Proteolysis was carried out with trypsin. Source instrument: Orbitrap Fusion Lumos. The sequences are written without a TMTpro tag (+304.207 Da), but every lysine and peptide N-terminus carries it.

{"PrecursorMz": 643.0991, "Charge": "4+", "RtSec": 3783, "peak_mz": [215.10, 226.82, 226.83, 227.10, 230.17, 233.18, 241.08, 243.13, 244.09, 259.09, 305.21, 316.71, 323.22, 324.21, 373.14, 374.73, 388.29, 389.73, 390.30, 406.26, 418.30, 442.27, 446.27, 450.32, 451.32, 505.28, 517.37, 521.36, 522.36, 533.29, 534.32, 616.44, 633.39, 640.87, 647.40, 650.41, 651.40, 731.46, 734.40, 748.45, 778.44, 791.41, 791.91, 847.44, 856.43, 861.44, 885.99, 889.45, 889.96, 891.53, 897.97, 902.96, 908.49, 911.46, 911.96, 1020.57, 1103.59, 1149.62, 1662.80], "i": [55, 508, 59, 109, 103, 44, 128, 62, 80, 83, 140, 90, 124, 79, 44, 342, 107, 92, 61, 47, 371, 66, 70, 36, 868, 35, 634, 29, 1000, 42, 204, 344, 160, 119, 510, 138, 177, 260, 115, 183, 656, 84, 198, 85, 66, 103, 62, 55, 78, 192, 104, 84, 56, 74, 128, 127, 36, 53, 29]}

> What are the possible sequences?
{"LVVDQEDADGRFATPEAK": "secure"}

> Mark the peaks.
y2 = 522.36, y1 = 451.32, b2 = 517.37, b1 = 418.30, b3 = 616.44, y4++ = 374.73, b4 = 731.46, y4 = 748.45, y3 = 651.40, y3-H2O = 633.39, whole tag = 305.21, b14++ isotope = 911.96, y9++ = 640.87, PE internal = 227.10, y12++ = 791.41, DQ internal = 244.09, b14++ = 911.46, a1 = 390.30, VD internal = 215.10, DQE internal = 373.14, b7 = 1103.59

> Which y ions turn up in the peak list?
y1, y2, y3, y4, y9 and y12.

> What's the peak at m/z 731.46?
You are looking at b4 at m/z 731.46, which corresponds to the first 4 residues (LVVD), charge 1+.